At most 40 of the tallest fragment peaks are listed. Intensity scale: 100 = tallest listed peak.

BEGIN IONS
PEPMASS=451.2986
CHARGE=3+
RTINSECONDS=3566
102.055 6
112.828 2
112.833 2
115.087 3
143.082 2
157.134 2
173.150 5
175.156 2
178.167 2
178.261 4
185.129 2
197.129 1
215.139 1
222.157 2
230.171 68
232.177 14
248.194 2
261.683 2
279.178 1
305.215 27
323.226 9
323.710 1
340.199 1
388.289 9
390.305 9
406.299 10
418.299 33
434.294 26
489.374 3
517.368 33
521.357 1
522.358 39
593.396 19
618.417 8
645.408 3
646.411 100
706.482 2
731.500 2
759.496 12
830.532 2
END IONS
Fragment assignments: 102.06 immonium E, 115.09 AA-CO internal, 143.08 AA internal, 157.13 IA-CO internal, 185.13 IA internal, 261.68 y2^2, 279.18 y5^3, 305.22 cleaved tag, 390.31 a1, 418.30 b1, 434.29 y1-NH3, 489.37 a2, 517.37 b2, 522.36 y2, 593.40 y3, 618.42 a3, 646.41 b3, 706.48 y4, 731.50 a4, 759.50 b4, 830.53 b5
Candidates, best first:
  (tmtpro)-LVEIAAK(tmtpro): near certain, 99%
Mass error: +0.6 ppm
Explained intensity: 70%
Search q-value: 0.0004
Neutral mass: 1350.874 Da

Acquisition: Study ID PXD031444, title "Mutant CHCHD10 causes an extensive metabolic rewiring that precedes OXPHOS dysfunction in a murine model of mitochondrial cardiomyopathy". Sample: Mus musculus. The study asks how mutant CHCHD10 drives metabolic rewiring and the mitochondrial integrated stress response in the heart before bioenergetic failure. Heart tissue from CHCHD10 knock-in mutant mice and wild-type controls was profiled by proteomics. Conditions of this sample: material: heart. Digestion was done with trypsin. MS/MS on Orbitrap Fusion Lumos, fragmentation by HCD.